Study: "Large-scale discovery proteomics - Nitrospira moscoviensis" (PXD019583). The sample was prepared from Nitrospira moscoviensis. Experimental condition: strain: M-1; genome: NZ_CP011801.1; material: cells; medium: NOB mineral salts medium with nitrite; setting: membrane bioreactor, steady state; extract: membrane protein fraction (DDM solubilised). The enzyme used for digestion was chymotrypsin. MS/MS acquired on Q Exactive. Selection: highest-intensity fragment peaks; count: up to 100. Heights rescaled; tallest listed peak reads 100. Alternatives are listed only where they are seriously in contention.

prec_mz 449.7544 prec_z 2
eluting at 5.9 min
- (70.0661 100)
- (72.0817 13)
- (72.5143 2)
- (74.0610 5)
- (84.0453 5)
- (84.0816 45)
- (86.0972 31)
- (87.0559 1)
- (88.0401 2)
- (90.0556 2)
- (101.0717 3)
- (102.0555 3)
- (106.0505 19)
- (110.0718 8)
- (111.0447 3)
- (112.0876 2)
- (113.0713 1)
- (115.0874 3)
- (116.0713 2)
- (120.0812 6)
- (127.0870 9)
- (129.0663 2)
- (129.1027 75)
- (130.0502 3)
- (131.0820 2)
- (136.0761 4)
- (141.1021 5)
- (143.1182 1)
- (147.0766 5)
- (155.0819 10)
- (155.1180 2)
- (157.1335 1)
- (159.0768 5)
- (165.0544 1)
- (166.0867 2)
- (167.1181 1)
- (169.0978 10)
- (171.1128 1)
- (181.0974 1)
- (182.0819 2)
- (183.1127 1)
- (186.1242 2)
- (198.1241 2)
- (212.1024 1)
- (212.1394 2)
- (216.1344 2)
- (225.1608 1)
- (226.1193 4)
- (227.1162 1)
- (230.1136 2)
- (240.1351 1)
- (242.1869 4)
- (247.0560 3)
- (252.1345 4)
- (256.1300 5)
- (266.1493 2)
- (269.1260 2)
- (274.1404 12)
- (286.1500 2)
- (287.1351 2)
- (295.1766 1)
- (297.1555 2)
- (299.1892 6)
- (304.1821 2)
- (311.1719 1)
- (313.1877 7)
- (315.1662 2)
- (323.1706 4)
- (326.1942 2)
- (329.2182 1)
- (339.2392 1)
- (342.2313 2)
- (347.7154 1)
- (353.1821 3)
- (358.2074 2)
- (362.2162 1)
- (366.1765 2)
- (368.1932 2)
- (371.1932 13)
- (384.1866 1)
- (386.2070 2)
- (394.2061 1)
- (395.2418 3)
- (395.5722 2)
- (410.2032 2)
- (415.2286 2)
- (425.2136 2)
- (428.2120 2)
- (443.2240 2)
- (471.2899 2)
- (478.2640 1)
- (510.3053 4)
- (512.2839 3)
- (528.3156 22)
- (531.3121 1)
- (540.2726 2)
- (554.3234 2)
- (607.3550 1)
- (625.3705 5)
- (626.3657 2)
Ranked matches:
- LKSAAGPPAS (99%)
Elemental formula: C39H67N11O13; Backbone bonds with an ion: 6 of 9; Protein match: Lipoprotein (NITMOv2_1527, A0A0K2GBJ4); Protein positions: 211-220; Species: Nitrospira moscoviensis; Observed mass: 897.494 Da; Order not fixed by the main ion series: L1-K2, P8-A9
Interpreted peaks:
ion	m/z
imm P	70.0661
imm K-NH3	84.0816
imm L/I	86.0972
b6+	528.3156
y1+	106.0505
y4+	371.1932
y3+	274.1404
PA internal	169.0978
GP internal	155.0819
GP-CO internal	127.0870
b7++	313.1877
b7+	625.3705
y3-H2O+	256.1300
PA-CO internal	141.1021
y2-H2O+	159.0768
AGP internal	226.1193
GPP internal	252.1345
b2+	242.1869
AGPP internal	323.1706
b6-H2O+	510.3053
y4-H2O+	353.1821
AG-CO internal	101.0717
AG internal	129.0663
y1-H2O+	88.0401
KS internal	216.1344
y5+	428.2120
SAAG internal	287.1351
AAGP internal	297.1555
PPA internal	266.1493
y5-H2O+	410.2032
SAA internal	230.1136
b5+	471.2899
KSAA internal	358.2074
b7-H2O++	304.1821
KS-H2O internal	198.1241
b7-H2O+	607.3550
b2-NH3+	225.1608
SAA-H2O internal	212.1024
b3+	329.2182